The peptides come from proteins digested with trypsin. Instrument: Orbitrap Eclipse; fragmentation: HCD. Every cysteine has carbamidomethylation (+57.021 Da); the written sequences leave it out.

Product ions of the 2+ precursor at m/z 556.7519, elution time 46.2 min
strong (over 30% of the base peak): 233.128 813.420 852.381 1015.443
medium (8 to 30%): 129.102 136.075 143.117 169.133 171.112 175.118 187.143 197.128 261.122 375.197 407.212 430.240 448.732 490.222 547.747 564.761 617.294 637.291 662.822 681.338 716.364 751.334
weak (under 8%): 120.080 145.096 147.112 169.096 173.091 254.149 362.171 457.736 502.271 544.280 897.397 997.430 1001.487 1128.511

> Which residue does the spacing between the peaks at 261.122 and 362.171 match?
The peaks are 101.049 apart, matching threonine (T) with residue mass 101.048.

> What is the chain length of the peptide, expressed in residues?
Residues: 9.

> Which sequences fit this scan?
1. PYTNFDAER	high

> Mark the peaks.
y1 +R	175.118
y3 +AE	375.197
y4 +D	490.222
y5 +F	637.291
y6 +N	751.334
y7 +T	852.381
y8 +Y	1015.443
b2 +PY	261.122
b3 +T	362.171
y8-H2O	997.430
a2	233.128
prec-H2O^2+	547.747
imm. F	120.080
imm. Y	136.075

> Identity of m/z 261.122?
m/z 261.122 is labelled b2, which refers to the first 2 residues (PY), charge 1+.

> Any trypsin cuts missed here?
Zero.

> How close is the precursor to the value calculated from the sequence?
m/z calculated: 556.7540. Resulting error: -3.8 ppm.

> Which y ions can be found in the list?
y1, y3, y4, y5, y6, y7 and y8.